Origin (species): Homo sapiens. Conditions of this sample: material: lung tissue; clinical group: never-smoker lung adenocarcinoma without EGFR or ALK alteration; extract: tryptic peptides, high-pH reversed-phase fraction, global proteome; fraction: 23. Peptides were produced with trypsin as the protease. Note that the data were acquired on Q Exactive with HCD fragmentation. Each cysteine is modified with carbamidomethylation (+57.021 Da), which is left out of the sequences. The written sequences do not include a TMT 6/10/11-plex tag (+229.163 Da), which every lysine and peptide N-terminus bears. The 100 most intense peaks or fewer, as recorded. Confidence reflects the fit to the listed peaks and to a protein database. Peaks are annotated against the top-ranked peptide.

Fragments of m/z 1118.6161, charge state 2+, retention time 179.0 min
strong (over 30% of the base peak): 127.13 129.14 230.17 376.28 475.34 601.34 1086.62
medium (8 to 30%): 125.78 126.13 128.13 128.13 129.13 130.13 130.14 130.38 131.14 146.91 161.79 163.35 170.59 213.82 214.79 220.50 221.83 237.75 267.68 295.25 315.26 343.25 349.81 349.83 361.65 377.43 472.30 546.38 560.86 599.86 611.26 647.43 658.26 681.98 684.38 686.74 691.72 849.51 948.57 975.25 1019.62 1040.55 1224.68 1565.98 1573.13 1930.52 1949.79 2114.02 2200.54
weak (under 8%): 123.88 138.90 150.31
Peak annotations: 376.28 (y1 +K), 475.34 (y2 +V), 546.38 (y3 +A), 647.43 (y4 +T), 849.51 (y6 +AM), 948.57 (y7 +V), 1019.62 (y8 +A), 343.25 (b1 +L), 472.30 (b2 +E), 601.34 (b3 +E), 684.38 (b4-CH4SO), 1040.55 (b7-CH4SO), 315.26 (a1), 1086.62 (parent-CH4SO++), 230.17 (intact tag), 126.13 (reporter), 127.13 (reporter), 128.13 (reporter), 128.13 (reporter), 129.13 (reporter), 129.14 (reporter), 130.13 (reporter), 130.14 (reporter), 131.14 (reporter)
Suggested sequence: LEEM[Oxidation]INELAVAMTAVK
Confidence: near certain, 99%
Modified residues: oxidation on M4; Formula: C92[13C]8H172N20[15N]2O30S2; Precursor error: -3.7 ppm; Matched intensity: 62%; Bonds covered: 10 of 15; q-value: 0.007; Organism: Homo sapiens; Neutral mass: 2235.218 Da; Stretches of unproven order: M4-L8, A11-M12